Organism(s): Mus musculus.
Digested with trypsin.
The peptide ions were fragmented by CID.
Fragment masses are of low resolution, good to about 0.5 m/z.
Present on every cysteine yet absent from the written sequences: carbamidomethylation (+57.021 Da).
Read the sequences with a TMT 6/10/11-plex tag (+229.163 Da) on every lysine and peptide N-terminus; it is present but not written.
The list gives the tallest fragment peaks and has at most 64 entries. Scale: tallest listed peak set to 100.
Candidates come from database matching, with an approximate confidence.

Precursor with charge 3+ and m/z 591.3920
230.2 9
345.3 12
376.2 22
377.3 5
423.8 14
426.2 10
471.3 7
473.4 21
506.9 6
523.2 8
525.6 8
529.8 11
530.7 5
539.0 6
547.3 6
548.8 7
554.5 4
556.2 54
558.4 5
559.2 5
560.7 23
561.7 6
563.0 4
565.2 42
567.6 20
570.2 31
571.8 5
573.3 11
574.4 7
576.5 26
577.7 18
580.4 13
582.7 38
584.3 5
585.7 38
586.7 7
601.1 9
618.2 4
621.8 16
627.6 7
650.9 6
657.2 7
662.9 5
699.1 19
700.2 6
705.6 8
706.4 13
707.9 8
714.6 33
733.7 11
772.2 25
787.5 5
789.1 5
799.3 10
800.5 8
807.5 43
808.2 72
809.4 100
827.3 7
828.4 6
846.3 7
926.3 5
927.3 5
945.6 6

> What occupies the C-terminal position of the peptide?
That is lysine (K).

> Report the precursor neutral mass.
It comes to 1771.154 Da, via (m/z − 1.00728) × 3.

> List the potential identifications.
DQQLLVLKK 99%

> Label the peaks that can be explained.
{"376.2": "y1", "733.7": "y2", "423.8": "y3++", "714.6": "y8++", "345.3": "b1", "473.4": "b2", "699.1": "b8++", "585.7": "precursor-H2O+++", "377.3": "y1 iso1"}

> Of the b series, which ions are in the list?
b1, b2 and b8.

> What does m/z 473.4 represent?
Peak at m/z 473.4, assigned b2: the first 2 residues (DQ), charge 1+.